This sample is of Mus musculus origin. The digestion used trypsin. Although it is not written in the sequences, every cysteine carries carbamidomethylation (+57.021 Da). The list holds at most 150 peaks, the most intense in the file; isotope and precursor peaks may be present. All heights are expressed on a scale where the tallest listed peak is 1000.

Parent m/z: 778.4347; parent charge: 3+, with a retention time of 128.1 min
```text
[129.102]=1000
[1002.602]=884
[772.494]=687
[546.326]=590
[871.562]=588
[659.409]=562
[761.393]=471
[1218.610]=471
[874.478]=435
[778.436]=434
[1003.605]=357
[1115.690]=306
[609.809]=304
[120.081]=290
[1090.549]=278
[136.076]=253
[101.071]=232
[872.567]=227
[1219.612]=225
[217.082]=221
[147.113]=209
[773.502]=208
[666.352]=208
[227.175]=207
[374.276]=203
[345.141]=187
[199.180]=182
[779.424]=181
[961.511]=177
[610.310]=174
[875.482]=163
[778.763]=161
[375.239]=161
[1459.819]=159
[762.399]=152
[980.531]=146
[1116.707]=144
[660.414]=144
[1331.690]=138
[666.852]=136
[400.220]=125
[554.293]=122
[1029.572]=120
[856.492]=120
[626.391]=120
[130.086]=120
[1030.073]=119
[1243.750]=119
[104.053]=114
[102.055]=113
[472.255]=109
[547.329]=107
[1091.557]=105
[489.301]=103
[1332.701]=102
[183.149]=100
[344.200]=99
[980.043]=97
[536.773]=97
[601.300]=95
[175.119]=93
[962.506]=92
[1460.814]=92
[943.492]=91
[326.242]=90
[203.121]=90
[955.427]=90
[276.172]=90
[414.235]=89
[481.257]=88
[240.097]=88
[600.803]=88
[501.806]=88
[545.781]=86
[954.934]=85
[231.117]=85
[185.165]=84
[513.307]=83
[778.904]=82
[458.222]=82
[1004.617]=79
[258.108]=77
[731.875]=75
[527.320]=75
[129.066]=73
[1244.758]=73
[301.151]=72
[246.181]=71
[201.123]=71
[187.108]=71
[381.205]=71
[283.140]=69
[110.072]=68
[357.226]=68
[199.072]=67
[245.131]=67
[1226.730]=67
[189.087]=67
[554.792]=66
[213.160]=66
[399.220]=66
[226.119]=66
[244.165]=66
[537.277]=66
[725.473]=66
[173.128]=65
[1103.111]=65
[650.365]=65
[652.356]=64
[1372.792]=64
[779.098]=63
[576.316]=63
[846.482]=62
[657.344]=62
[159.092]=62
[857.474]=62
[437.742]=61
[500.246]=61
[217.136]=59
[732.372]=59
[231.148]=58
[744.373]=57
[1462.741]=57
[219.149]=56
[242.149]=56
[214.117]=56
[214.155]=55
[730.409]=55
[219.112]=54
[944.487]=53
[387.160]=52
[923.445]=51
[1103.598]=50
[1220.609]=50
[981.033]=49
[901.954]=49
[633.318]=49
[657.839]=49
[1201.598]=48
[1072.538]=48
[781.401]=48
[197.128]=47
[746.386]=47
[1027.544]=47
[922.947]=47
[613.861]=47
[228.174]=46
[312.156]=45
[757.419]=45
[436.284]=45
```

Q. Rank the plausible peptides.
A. KFVGGSGQISEQIMVLLGDKVK
Est. probability: 0.99

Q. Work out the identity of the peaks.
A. y1 +K (147.113); y2 +V (246.181); y3 +K (374.276); y4 +D (489.301); y5 +G (546.326); y6 +L (659.409); y7 +L (772.494); y8 +V (871.562); y8++ (436.284); y9 +M (1002.602); y9++ (501.806); y10 +I (1115.690); y11 +Q (1243.750); y12 +E (1372.792); y13 +S (1459.819); y13++ (730.409); y19++ (980.043); y20++ +V (1029.572); y21++ +F (1103.111); b2 +KF (276.172); b3 +V (375.239); b6 +GGS (576.316); b8 +GQ (761.393); b8++ (381.205); b9 +I (874.478); b9++ (437.742); b10 +S (961.511); b10++ (481.257); b11 +E (1090.549); b11++ (545.781); b12 +Q (1218.610); b12++ (609.809); b13 +I (1331.690); b13++ (666.352); b14 +M (1462.741); b14++ (731.875); b15++ +V (781.401); y1-H2O (129.102); y1-NH3 (130.086); y11-NH3 (1226.730); y11-NH3++ (613.861); b3-H2O (357.226); b5-NH3 (472.255); b8-NH3 (744.373); b10-H2O (943.492); b11-H2O (1072.538); b11-H2O++ (536.773); b12-NH3 (1201.598); b12-H2O++ (600.803); b12-NH3++ (601.300); b13-H2O++ (657.344); a9 (846.482); precursor+++ (778.436); int IS-CO (173.128); int VL-CO (185.165); int SE-CO (189.087); int SE-H2O (199.072); int LL-CO (199.180); int IS (201.123); int MV-CO (203.121); int VL (213.160); int VGG (214.117); int QI-CO (214.155); int SE (217.082); int IM-CO (217.136); int LL (227.175); int MV (231.117); int EQ-H2O (240.097); int QI (242.149); int IM (245.131); int EQ (258.108); int GDK (301.151); int VLL (326.242); int IMV (344.200); int SEQ (345.141); int GDKV (400.220); int LGDK (414.235); int QISE (458.222); immonium Q (101.071); immonium E (102.055); immonium M (104.053); immonium F (120.081); b11-H2O++ isotope (537.277); y5 isotope (547.329); b12++ isotope (610.310); b13-H2O++ isotope (657.839); y6 isotope (660.414); b13++ isotope (666.852); b14++ isotope (732.372); b8 isotope (762.399); y7 isotope (773.502); y8 isotope (872.567); b9 isotope (875.482); b10 isotope (962.506); y9 isotope (1003.605); y9 2nd isotope (1004.617); y20++ isotope (1030.073); b11 isotope (1091.557); b12 isotope (1219.612); b12 2nd isotope (1220.609); y11 isotope (1244.758); b13 isotope (1332.701); y13 isotope (1460.814)

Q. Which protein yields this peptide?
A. Amine oxidase [flavin-containing] A (Maoa, Q64133), residues 218 to 239.

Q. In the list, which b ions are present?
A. b2, b3, b6, b8, b9, b10, b11, b12, b13, b14 and b15.

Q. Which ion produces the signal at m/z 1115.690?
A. m/z 1115.690 is labelled y10, which refers to the last 10 residues (IMVLLGDKVK), charge 1+.